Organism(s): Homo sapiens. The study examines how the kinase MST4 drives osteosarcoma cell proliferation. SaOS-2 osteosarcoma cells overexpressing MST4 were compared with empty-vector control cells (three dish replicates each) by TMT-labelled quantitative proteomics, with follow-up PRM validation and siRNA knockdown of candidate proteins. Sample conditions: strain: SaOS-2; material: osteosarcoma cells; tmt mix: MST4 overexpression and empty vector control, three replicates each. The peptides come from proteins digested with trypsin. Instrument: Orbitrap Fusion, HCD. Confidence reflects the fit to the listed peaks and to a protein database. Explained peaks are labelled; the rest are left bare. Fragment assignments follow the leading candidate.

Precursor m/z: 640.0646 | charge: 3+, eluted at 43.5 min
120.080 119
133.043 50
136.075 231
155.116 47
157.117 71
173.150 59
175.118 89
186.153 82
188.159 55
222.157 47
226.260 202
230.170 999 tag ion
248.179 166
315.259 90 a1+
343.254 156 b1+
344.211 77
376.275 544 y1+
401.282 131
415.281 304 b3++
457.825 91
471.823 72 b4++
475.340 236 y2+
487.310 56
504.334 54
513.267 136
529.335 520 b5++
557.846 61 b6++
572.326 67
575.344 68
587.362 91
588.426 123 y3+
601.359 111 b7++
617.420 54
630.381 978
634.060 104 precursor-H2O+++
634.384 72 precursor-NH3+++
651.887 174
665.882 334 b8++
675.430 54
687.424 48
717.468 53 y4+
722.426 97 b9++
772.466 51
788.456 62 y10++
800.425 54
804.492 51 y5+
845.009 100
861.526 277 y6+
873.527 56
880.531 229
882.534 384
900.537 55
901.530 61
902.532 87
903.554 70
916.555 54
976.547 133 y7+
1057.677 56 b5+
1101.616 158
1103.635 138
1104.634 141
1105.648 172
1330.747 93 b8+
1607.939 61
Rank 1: (+229.16)-LK(+229.16)EIDGSEIVK(+229.16) (99%)
Formula: C78[13C]12H155N16[15N]3O25 | Calculated mass: 1917.1755 Da | Precursor error: -1.8 ppm | Cleavages seen: 9 of 10 | Taxon: Homo sapiens